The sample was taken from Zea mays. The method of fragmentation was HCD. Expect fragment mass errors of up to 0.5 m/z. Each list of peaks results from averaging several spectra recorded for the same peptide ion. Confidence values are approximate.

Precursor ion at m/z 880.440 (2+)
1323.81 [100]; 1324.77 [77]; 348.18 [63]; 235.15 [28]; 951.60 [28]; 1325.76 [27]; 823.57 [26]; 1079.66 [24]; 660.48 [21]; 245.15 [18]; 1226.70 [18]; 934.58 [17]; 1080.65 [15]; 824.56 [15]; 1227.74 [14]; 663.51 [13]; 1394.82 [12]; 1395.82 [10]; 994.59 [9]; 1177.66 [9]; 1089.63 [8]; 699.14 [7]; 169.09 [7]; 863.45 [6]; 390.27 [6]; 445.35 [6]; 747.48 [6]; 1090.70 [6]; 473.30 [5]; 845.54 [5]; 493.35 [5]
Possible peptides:
  FSMAPFQQYTDLLAK [99%]
Calculated mass: 1758.8651 Da; Order taken from the database: F1-S2, T10-K15
Assignments:
b2	235.15
b3-H2O	348.18
y6	660.48
b6-H2O	663.51
y7	823.57
y7 iso1	824.56
y8-NH3	934.58
y8	951.60
y9	1079.66
y9 iso1	1080.65
y10	1226.70
y10 iso1	1227.74
y11	1323.81
y11 iso1	1324.77
y12	1394.82
y12 iso1	1395.82